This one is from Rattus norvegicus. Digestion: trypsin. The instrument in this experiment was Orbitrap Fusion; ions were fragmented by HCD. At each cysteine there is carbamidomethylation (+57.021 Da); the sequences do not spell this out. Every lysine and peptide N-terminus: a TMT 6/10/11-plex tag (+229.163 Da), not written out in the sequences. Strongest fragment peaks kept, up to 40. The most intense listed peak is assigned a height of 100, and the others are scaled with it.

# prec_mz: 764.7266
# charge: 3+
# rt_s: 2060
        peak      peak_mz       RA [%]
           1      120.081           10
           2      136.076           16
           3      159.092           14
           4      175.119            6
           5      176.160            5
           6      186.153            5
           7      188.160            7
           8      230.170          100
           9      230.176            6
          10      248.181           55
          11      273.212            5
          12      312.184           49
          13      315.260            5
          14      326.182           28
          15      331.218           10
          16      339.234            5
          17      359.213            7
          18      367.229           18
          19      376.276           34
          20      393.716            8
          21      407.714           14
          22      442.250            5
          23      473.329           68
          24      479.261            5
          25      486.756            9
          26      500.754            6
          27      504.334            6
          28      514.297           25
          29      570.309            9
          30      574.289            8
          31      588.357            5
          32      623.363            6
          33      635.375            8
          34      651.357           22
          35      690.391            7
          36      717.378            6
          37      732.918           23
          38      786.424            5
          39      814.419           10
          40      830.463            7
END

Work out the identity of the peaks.
120.08 immonium F, 136.08 immonium Y, 159.09 immonium W, 230.17 tag ion, 326.18 b3^2, 339.23 a1, 367.23 b1, 376.28 y1, 407.71 b4^2, 473.33 y2, 500.75 b5^2, 514.30 b2, 574.29 b6^2, 588.36 y3, 623.36 a3, 651.36 b3, 786.42 a4, 814.42 b4, 830.46 y5

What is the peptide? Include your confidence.
HFHYWFVESQNDPK (0.99)

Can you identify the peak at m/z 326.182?
The m/z 326.182 peak is b3^2, meaning the first 3 residues (HFH), charge 2+.